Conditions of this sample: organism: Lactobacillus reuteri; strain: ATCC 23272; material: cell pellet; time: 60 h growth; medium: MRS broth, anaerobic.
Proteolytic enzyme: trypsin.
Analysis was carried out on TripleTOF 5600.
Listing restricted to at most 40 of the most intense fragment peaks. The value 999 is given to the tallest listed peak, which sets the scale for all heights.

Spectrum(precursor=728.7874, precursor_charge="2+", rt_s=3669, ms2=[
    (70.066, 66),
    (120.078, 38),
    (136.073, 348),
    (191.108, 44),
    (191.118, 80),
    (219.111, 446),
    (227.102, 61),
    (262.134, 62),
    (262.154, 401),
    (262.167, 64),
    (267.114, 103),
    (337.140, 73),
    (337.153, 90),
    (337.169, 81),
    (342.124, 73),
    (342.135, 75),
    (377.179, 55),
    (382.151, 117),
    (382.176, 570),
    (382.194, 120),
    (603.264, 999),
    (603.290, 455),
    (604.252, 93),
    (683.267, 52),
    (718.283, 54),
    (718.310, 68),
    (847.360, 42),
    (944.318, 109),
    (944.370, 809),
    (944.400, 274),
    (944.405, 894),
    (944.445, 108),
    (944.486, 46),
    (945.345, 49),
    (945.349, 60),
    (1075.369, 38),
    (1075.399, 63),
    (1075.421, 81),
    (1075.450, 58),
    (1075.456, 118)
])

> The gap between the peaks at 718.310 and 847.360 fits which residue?
gap=129.050; residue=glutamate (E); residue mass=129.043

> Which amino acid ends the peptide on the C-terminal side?
Residue: arginine (R).

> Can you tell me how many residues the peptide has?
12 residues in total.

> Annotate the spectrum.
y2 +SR 262.154; y3 +D 377.179; y5 +PE 603.264; y6 +D 718.310; y7 +E 847.360; y8 +P 944.400; y9 +M 1075.450; b2 +AF 219.111; b3 +Y 382.176; a2 191.118; int PE 227.102; int PED 342.135; immonium P 70.066; immonium F 120.078; immonium Y 136.073

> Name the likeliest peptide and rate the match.
AFYMPEDPEDSR
P(correct): 99%

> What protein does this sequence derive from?
Asparagine--tRNA ligase (asnS, A5VMP9, Limosilactobacillus reuteri), residues 329 to 340.

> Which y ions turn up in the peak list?
y2, y3, y5, y6, y7, y8 and y9.

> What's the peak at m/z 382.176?
m/z: 382.176 | Ion: b3 | Description: the first 3 residues (AFY), charge 1+

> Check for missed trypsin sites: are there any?
None were missed.